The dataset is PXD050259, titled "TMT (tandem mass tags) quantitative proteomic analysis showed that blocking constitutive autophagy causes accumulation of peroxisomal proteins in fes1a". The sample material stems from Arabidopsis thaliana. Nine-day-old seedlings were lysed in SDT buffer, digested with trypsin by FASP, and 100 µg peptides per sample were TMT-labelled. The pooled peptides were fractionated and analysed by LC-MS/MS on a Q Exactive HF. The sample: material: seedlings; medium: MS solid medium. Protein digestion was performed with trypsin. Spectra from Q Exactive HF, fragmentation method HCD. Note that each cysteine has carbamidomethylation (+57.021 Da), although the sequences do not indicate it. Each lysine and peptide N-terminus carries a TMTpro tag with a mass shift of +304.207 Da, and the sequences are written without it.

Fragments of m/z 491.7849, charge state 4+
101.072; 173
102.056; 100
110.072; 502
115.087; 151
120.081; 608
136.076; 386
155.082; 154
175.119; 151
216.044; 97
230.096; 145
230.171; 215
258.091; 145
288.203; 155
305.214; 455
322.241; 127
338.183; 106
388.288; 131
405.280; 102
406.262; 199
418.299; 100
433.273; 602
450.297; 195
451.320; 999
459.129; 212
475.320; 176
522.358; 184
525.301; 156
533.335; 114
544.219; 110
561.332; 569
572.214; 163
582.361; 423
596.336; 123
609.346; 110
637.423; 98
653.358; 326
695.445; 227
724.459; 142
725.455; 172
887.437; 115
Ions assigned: 451.32: y1 +K | 582.36: y2 +M | 695.45: y3 +L | 433.27: b1 +Q | 561.33: b2 +Q | 405.28: a1 | 533.34: a2 | 101.07: imm Q | 102.06: imm E | 110.07: imm H | 305.21: whole tag
What it could be:
  QQIVETEHLMK (very high, 99%)
Modifications: only the fixed ones
Calculated mass: 1963.1058 Da
Matched intensity: 45%
Cleavages seen: 5 of 10
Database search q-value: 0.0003
Stretches of unproven order: I3-H8